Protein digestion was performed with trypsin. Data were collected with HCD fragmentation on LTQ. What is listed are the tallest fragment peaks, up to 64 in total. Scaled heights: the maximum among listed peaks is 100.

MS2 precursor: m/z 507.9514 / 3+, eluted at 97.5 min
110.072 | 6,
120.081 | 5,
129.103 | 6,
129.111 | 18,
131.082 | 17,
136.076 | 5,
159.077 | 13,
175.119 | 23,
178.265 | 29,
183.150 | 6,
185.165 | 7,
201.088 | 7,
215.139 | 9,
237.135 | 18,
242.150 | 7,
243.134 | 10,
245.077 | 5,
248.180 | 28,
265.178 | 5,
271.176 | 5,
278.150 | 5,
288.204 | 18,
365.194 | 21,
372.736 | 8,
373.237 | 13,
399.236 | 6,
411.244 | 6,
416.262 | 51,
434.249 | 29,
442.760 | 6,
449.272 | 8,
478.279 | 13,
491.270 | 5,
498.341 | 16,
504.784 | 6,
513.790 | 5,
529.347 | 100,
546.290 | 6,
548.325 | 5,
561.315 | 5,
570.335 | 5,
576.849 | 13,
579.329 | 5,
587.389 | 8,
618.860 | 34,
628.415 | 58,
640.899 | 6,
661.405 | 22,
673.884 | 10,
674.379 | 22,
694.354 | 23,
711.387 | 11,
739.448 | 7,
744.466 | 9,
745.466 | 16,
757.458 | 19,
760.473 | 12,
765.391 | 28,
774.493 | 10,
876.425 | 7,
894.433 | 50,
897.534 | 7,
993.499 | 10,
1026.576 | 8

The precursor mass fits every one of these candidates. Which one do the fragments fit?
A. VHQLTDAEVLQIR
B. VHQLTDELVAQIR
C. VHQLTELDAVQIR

A

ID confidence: 99%
Fragment assignments: imm(H) (110.072), y1 (175.119), AE internal (201.088), LT internal (215.139), b2 (237.135), QL internal (242.150), y4²⁺ (265.178), y2-NH3 (271.176), y2 (288.204), b3 (365.194), y3-NH3 (399.236), y3 (416.262), b4 (478.279), y4 (529.347), b5-H2O (561.315), b5 (579.329), y5 (628.415), b6 (694.354), y6-H2O (739.448), y6 (757.458), b7 (765.391), b8-H2O (876.425), b8 (894.433), b9 (993.499)